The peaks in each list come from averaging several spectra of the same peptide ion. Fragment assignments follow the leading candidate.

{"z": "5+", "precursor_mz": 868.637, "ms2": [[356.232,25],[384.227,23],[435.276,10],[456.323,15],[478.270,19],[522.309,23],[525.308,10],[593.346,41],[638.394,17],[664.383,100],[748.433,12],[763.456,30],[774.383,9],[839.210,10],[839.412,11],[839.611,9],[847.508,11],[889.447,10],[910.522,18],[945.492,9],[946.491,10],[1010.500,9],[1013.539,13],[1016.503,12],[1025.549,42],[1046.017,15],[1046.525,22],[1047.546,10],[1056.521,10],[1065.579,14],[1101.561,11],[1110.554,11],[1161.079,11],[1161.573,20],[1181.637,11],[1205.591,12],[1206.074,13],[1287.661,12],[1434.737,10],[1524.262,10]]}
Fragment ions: 456.323 = y4; 748.433 = y6; 847.508 = y7; 1065.579 = y9; 1056.521 = b10
Likeliest peptide: AAPDEITTAWPVNVGPLNPHLYTPNQMFAQSMVYEPLVK (60%); anything else (40%)

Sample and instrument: The material is from Escherichia coli. The technique used to fragment the peptides was HCD.